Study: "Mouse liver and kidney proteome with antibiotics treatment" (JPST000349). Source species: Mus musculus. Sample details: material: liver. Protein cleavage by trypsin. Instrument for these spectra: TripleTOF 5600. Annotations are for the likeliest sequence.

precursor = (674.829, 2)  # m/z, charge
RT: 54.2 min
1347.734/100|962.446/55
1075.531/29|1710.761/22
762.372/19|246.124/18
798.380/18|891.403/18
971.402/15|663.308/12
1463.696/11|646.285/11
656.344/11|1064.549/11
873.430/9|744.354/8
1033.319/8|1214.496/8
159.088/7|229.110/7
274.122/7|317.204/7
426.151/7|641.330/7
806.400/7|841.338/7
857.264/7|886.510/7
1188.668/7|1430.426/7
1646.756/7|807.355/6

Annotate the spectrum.
y5 at 663.31 | y6 +V at 762.37 | y7 +E at 891.40 | y8 +A at 962.45 | y9 +I at 1075.53 | b2 +C[Carbamidomethyl]L at 274.12 | y5-NH3 at 646.29 | a2 at 246.12

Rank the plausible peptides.
#1 C[Carbamidomethyl]LIAEVWC[Carbamidomethyl]AAR (confidence 99%)

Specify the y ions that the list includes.
y5, y6, y7, y8 and y9.

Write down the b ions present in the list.
b2.

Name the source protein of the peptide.
V-type proton ATPase subunit a (Tcirg1, Q91W06), residues 318 to 328.